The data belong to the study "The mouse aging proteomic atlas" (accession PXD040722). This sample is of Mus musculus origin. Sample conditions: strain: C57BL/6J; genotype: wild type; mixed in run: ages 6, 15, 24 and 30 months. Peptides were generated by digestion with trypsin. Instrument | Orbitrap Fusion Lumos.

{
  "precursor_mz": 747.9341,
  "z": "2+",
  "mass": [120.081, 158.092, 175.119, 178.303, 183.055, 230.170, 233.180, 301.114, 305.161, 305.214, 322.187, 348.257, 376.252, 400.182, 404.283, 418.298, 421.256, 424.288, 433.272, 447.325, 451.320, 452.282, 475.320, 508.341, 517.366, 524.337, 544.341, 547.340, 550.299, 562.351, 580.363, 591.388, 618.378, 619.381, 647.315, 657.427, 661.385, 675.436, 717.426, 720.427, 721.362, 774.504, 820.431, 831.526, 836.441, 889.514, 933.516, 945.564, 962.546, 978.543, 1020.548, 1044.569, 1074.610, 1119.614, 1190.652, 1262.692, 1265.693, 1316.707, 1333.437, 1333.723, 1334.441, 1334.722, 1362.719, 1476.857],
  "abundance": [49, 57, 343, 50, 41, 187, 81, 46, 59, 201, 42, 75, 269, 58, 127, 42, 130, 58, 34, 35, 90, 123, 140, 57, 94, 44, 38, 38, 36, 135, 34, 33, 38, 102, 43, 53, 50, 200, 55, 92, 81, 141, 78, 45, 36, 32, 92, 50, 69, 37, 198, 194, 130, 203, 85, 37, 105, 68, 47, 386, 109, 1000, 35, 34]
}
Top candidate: [+304.2071]-AVSIVGNEVFR
Probability: 0.99
Modifications: a TMTpro tag on the N-terminus | Elemental formula: C61[13C]7H112N16[15N]2O19 | Calculated monoisotopic mass: 1493.8527 Da | Protein match: Intermembrane lipid transfer protein VPS13C (Vps13c, Q8BX70) | Location: 1144-1154 | Species: Mus musculus | Measured neutral mass: 1493.854 Da
Assigned peaks:
m/z 175.119: y1 +R
m/z 322.187: y2 +F
m/z 421.256: y3 +V
m/z 550.299: y4 +E
m/z 721.362: y6 +GN
m/z 820.431: y7 +V
m/z 933.516: y8 +I
m/z 1020.548: y9 +S
m/z 1119.614: y10 +V
m/z 376.252: b1 +[+304.2071]-A
m/z 475.320: b2 +V
m/z 562.351: b3 +S
m/z 675.436: b4 +I
m/z 774.504: b5 +V
m/z 831.526: b6 +G
m/z 945.564: b7 +N
m/z 1074.610: b8 +E
m/z 158.092: y1-NH3
m/z 305.161: y2-NH3
m/z 647.315: y5-NH3
m/z 544.341: b3-H2O
m/z 657.427: b4-H2O
m/z 348.257: a1
m/z 447.325: a2
m/z 301.114: GNE internal
m/z 400.182: VGNE internal
m/z 120.081: imm. F
m/z 305.214: tag ion